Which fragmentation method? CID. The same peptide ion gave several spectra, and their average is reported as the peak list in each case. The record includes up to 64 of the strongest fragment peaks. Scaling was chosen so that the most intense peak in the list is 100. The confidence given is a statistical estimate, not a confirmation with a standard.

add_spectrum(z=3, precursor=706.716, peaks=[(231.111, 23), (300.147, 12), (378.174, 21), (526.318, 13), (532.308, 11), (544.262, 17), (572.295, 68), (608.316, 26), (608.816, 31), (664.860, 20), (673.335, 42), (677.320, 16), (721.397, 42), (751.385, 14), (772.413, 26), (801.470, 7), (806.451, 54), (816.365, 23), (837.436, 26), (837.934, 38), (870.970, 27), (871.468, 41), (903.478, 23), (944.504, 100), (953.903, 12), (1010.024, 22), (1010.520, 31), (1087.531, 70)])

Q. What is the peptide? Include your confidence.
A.
* VMFEGILLKPSMVTPGAEAK - near certain, 99%

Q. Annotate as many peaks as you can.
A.
944.50: y18++
1087.53: y11
572.30: y6
806.45: y16++
721.40: y14++
673.34: y7
871.47: y17++ M+1
608.82: y12++ M+1
1010.52: y19++ M+1
870.97: y17++
608.32: y12++
772.41: y8
903.48: b8
231.11: b2
1010.02: y19++
378.17: b3
664.86: y13++
544.26: y11++
677.32: b6
300.15: int. EGI

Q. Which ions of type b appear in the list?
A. b2, b3, b6 and b8.

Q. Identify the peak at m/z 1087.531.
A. Ion y11 is the peak at m/z 1087.531: the last 11 residues (PSMVTPGAEAK), charge 1+.

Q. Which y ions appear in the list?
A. y6, y7, y8, y11, y12, y13, y14, y16, y17, y18 and y19.

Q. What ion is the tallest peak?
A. m/z 944.504, ion y18++, the last 18 residues (FEGILLKPSMVTPGAEAK), charge 2+.